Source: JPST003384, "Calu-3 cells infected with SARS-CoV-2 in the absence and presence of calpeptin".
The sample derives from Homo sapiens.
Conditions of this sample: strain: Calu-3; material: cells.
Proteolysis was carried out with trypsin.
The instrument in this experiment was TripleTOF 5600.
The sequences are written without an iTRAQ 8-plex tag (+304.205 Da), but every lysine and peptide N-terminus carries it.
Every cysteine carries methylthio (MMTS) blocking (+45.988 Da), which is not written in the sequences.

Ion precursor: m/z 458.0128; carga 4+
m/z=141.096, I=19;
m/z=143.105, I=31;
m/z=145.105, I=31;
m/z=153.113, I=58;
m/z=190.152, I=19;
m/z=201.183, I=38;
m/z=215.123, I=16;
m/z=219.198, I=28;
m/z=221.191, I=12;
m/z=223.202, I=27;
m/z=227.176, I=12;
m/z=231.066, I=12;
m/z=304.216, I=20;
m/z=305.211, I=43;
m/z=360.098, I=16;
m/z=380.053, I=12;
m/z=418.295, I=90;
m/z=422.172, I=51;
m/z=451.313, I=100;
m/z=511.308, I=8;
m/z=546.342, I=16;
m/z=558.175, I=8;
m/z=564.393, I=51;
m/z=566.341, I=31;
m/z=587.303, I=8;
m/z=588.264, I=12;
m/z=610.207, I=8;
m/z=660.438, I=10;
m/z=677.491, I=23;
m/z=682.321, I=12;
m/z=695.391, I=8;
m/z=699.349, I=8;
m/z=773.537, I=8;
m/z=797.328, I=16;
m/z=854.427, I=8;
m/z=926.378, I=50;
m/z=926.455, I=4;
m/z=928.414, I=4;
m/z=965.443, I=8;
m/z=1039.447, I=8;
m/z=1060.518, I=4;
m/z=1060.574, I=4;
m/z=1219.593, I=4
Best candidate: ICDDELILIK - 99%
Formula: C67[13C]14H141N17[15N]2O23S2
Calculated monoisotopic mass: 1828.0300 Da
Precursor error: -4.3 ppm
Intensity explained: 45%
Bonds covered: 8 of 9
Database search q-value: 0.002
Protein: T-complex protein 1 subunit alpha (TCP1, P17987)
Location: 356-365
Measured neutral mass: 1828.022 Da
Labelled peaks:
451.313 → y1
418.295 → b1
564.393 → y2
926.378 → b5
305.211 → tag ion
677.491 → y3
360.098 → DDE internal
797.328 → b4
380.053 → CDD internal
682.321 → b3
773.537 → y4-NH3
1039.447 → b6